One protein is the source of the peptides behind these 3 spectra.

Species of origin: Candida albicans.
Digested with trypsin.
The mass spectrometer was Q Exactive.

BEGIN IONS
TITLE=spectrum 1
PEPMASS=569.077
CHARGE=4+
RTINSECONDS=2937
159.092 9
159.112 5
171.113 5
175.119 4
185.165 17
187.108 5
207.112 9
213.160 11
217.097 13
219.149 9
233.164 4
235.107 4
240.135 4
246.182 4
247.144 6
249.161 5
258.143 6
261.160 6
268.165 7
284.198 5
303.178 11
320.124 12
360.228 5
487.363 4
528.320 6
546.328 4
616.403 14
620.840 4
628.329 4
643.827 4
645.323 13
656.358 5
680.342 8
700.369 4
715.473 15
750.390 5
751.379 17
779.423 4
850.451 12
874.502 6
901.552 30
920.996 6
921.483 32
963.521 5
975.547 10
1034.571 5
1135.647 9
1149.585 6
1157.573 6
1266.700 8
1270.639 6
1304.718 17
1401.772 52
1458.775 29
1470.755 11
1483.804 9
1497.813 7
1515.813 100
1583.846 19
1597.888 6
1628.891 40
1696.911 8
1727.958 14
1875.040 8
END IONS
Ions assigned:
ion	m/z
y16	1515.813
y14	1401.772
y17	1628.891
y15	1458.775
int(VI-CO)	185.165
y13	1304.718
y18	1727.958
int(VI)	213.160
y9	975.547
int(FV-CO)	219.149
y19	1875.040
y16-H2O	1497.813
b3-H2O	268.165
int(FV)	247.144
b5-H2O	528.320
int(IF)	261.160
int(LG)	171.113
int(VIF)	360.228
b2	187.108
a2	159.112
int(IF-CO)	233.164
y4	487.363
b5	546.328
y2	246.182
Likeliest peptide: VSVIFVLGGPGSGKGTQSDKLVK
Confidence in the match: near certain, 98%

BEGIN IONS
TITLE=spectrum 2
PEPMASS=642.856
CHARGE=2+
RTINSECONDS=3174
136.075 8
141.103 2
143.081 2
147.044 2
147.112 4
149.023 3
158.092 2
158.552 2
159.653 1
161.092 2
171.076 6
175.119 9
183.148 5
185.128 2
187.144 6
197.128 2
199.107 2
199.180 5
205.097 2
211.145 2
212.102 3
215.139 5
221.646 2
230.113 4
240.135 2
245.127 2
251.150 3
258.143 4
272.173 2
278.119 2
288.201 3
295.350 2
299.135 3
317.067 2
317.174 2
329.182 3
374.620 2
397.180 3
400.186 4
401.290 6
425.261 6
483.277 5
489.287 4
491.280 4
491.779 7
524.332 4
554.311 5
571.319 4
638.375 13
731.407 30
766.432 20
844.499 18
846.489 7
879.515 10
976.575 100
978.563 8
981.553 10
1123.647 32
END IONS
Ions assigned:
ion	m/z
y7	731.407
y8	844.499
y9	981.553
y1	175.119
y3	401.290
b5	554.311
y9++	491.280
y2	288.201
int(LSAG)	329.182
b2	205.097
y1-NH3	158.092
Likeliest peptide: GFVHLSAGDLLR
Confidence in the match: near certain, 99%

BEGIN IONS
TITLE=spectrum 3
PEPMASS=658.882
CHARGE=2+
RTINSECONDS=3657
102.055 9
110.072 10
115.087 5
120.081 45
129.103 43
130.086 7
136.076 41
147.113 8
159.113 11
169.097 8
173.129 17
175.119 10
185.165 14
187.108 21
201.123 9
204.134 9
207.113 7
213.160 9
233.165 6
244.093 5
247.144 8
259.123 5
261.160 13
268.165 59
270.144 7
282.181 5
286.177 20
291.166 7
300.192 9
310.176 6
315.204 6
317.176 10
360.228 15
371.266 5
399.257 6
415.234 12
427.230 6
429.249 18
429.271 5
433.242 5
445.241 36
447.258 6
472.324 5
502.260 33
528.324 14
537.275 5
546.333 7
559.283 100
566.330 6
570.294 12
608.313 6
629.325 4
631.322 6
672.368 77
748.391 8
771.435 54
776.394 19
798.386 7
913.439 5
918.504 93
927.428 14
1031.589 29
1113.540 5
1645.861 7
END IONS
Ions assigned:
ion	m/z
y7	559.283
y10	918.504
y8	672.368
b3-H2O	268.165
y9	771.435
imm F	120.081
y1-H2O	129.103
y5	445.241
y6	502.260
y11	1031.589
b2	187.108
b3	286.177
int(VIF)	360.228
int(VI-CO)	185.165
b5-H2O	528.324
int(IF)	261.160
a2	159.113
int(SVI)	300.192
y2	204.134
int(VI)	213.160
y1	147.113
b2-H2O	169.097
int(FV)	247.144
y1-NH3	130.086
y3	291.166
b5	546.333
int(SVIF)	447.258
y5-H2O	427.230
int(IF-CO)	233.165
b4	399.257
int(SVI-H2O)	282.181
a4	371.266
Likeliest peptide: VSVIFVLGGPGSGK
Confidence in the match: near certain, 99%

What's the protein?
Uridylate kinase (URA6, Q59KZ3).

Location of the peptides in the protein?
VSVIFVLGGPGSGK (90-103), VSVIFVLGGPGSGKGTQSDKLVK (90-112), GFVHLSAGDLLR (115-126).

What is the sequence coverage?
35 of 279 amino acid residues (13%).